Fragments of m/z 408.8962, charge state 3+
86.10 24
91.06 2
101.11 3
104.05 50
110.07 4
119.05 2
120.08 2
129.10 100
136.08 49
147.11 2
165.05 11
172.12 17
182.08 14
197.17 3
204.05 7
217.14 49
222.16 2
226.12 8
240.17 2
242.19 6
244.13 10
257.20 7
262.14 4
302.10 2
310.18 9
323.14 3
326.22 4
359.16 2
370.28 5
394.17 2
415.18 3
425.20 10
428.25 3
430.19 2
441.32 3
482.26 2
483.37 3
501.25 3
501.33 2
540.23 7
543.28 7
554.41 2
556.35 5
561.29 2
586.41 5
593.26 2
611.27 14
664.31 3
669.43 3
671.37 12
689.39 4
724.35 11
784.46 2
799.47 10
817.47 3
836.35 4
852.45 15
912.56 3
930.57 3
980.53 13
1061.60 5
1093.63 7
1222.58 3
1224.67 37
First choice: MIKKIADDKY
Posterior probability: 0.99
Other contenders: none
Modified residues: none
Calculated mass: 1223.6584 Da
Error: +6.8 ppm
Intensity explained: 57%
Bonds covered: 8 of 9
Measured neutral mass: 1223.667 Da
Interpreted peaks:
ion	m/z
y1	182.08
y2	310.18
y3	425.20
y4	540.23
y5	611.27
y6	724.35
y7	852.45
y9	1093.63
b4	501.33
y5-18	593.26
y8-17^2	482.26
a2	217.14
precursor	1224.67
internal IK	242.19
internal DK	244.13
internal KK	257.20
internal ADD	302.10
internal DDK	359.16
internal IKK	370.28
internal IADD	415.18
internal KIAD	428.25
internal ADDK	430.19
internal KKIA	441.32
internal IKKI	483.37
L/I immonium	86.10
K immonium	101.11
M immonium	104.05
Y immonium	136.08

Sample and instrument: The origin of the sample is Homo sapiens. Sample conditions: extract: MHC class I immunoprecipitated peptides. These are peptides measured without any protease digest. Analysis was carried out on orbitrap.